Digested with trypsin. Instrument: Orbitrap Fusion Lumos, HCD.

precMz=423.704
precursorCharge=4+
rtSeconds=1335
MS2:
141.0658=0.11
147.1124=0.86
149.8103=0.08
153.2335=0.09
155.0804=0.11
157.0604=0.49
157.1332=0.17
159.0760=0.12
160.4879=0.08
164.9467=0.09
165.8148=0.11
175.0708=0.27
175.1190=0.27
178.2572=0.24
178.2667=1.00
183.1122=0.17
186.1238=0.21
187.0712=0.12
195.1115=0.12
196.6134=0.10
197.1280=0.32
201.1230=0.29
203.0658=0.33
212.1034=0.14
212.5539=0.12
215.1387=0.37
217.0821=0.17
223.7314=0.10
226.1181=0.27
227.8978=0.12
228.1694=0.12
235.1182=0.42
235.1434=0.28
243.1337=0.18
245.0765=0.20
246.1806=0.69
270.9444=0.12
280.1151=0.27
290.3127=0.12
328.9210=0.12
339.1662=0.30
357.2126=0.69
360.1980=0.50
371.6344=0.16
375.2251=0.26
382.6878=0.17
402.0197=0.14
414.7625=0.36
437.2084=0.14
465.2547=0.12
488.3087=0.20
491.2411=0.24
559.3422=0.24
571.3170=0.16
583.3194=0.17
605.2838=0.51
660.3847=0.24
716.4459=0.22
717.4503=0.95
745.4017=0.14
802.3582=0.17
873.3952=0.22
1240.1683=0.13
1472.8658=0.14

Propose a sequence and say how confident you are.
#1 SDEDKDKEGEALEVK, probability 0.99

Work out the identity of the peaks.
y1 147.1124; y2 246.1806; y3 375.2251; y4 488.3087; y5 559.3422; y7 745.4017; b2 203.0658; y2-H2O 228.1694; y3-H2O 357.2126; a2 175.0708